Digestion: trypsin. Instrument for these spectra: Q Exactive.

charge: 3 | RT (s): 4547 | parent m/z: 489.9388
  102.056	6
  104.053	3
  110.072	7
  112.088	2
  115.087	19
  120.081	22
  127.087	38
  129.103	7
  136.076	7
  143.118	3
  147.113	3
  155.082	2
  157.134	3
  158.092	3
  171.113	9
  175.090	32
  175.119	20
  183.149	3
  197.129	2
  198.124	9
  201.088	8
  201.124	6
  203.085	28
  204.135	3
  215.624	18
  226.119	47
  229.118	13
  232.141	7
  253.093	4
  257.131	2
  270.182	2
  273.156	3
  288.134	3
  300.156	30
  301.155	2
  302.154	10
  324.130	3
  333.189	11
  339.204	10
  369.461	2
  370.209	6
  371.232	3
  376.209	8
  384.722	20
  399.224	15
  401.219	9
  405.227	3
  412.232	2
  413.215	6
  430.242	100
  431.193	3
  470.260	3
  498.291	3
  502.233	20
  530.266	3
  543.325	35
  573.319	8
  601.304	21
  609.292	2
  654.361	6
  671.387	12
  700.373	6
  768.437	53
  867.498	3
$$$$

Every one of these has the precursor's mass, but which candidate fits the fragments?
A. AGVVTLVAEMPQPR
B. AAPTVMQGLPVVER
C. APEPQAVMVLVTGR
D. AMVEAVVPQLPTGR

The peptide is AMVEAVVPQLPTGR (D).

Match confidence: confident, 99%
Peak identities: y1 (175.119) | y2 (232.141) | y3 (333.189) | y4 (430.242) | y4++ (215.624) | y5 (543.325) | y6 (671.387) | y7 (768.437) | y7++ (384.722) | y8 (867.498) | b2 (203.085) | b3 (302.154) | b4 (431.193) | b5 (502.233) | b6 (601.304) | b7 (700.373) | y1-NH3 (158.092) | y4-H2O (412.232) | y4-NH3 (413.215) | y6-NH3 (654.361) | y7-NH3++ (376.209) | a2 (175.090) | AV-CO internal (143.118) | AV internal (171.113) | VP internal (197.129) | PQ-CO internal (198.124) | EA internal (201.088) | VE-CO internal (201.124) | PQ internal (226.119) | VE internal (229.118) | AVV internal (270.182) | VEA internal (300.156) | PQL internal (339.204) | VEAV internal (399.224) | imm(E) (102.056) | imm(M) (104.053) | imm(R-NH3) (112.088)